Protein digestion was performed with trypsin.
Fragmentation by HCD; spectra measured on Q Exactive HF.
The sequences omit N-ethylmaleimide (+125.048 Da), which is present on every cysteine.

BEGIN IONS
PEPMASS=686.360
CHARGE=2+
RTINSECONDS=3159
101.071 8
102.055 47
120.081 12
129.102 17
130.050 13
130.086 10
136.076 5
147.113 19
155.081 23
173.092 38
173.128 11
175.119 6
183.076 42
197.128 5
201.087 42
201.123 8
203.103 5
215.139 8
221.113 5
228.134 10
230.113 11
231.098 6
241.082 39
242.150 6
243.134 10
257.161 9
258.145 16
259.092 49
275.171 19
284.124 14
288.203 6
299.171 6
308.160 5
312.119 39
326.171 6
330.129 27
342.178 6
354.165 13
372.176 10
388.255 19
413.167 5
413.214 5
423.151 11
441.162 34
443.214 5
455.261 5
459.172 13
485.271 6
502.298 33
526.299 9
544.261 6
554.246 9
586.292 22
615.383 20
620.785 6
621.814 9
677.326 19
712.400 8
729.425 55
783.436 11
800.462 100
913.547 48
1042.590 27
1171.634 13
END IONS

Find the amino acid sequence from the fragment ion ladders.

With a charge of 2+, the precursor at m/z 686.360 amounts to 1370.705 Da as a neutral molecule.

For the y series, read from the C-terminus and start from water plus a proton (19.018):
y1 147.113: +128.095 = K
y2 275.171: +128.058 = Q
y3 388.255: +113.084 = L/I
y4 502.298: +114.043 = N
y5 615.383: +113.085 = L/I
y6 729.425: +114.042 = N
y7 800.462: +71.037 = A
y8 913.547: +113.085 = L/I
y9 1042.590: +129.043 = E
y10 1171.634: +129.044 = E
Between the last y ion and the whole peptide (MH+): 200.08 = a gap that could be A + E

Reading the b ions from the N-terminus, with a proton (1.007) as the start:
b2 201.087: +200.080 = a gap that could be A + E
b3 330.129: +129.042 = E
b4 459.172: +129.043 = E

The steps fix {200.080}EELANLNLQK, where a mass stands for residues that they leave open. Mass does not tell L from I, so L stands for either.

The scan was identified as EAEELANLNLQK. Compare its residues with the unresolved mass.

200.080 = EA (calculated 200.080)
The whole peptide comes to 1370.704 Da, against 1370.705 measured.

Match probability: 0.99
Peak assignments:
m/z 147.113: y1
m/z 275.171: y2
m/z 388.255: y3
m/z 502.298: y4
m/z 615.383: y5
m/z 729.425: y6
m/z 800.462: y7
m/z 913.547: y8
m/z 1042.590: y9
m/z 1171.634: y10
m/z 201.087: b2
m/z 330.129: b3
m/z 459.172: b4
m/z 129.102: y1-H2O
m/z 130.086: y1-NH3
m/z 257.161: y2-H2O
m/z 258.145: y2-NH3
m/z 485.271: y4-NH3
m/z 712.400: y6-NH3
m/z 783.436: y7-NH3
m/z 183.076: b2-H2O
m/z 312.119: b3-H2O
m/z 441.162: b4-H2O
m/z 554.246: b5-H2O
m/z 102.055: a1
m/z 173.092: a2
m/z 215.139: internal EL-CO
m/z 228.134: internal NL
m/z 231.098: internal EE-CO
m/z 241.082: internal EE-H2O
m/z 242.150: internal LQ
m/z 243.134: internal EL
m/z 259.092: internal EE
m/z 299.171: internal LAN
m/z 342.178: internal NLN
m/z 354.165: internal EEL-H2O
m/z 372.176: internal EEL
m/z 413.214: internal ANLN
m/z 443.214: internal AEEL
m/z 455.261: internal NLNL
m/z 101.071: Imm-Q